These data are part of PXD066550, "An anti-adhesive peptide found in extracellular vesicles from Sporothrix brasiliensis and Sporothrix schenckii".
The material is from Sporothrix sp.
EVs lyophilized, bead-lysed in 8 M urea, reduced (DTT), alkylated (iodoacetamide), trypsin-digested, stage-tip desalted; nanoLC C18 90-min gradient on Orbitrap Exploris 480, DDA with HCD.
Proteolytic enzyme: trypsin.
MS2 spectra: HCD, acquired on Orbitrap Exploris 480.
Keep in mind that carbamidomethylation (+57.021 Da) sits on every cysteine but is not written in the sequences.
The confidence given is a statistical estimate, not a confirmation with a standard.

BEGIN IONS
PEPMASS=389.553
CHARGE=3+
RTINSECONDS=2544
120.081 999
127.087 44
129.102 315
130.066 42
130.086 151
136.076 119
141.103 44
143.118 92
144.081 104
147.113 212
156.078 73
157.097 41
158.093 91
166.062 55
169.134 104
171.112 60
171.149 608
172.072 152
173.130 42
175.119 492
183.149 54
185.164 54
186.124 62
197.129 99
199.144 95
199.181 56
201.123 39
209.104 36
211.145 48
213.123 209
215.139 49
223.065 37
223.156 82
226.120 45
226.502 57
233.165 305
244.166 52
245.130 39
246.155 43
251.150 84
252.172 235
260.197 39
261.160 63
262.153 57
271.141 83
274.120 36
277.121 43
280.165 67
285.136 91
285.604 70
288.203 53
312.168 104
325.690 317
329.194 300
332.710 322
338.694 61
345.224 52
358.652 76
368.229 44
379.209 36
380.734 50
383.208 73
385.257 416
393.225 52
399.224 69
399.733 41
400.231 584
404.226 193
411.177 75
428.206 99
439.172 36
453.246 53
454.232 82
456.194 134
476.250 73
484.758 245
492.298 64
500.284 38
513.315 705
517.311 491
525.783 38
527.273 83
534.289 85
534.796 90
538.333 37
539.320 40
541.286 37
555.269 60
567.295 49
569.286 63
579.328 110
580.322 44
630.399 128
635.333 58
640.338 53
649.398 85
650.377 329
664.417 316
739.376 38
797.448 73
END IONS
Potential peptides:
1. VVGNFHIAPGR | 99%
Elemental formula: C53H83N17O13; Monoisotopic mass: 1165.6356 Da; Share of listed intensity explained: 48%; Observed mass: 1165.637 Da
Marked peaks: [(120.081, "F immonium"), (129.102, "int VG-28"), (157.097, "int VG"), (158.093, "y1-17"), (171.149, "a2"), (172.072, "int GN"), (175.119, "y1"), (199.144, "b2"), (223.156, "int HI-28"), (226.120, "int APG"), (251.150, "int HI"), (271.141, "int VGN"), (285.136, "int FH"), (312.168, "y3-17"), (325.690, "y6(2+)"), (329.194, "y3"), (383.208, "y4-17"), (399.224, "y7(2+)"), (400.231, "y4"), (484.758, "y9(2+)"), (513.315, "y5"), (525.783, "y10-17(2+)"), (534.289, "y10(2+)"), (534.796, "y10(2+) 13C"), (650.377, "y6"), (797.448, "y7")]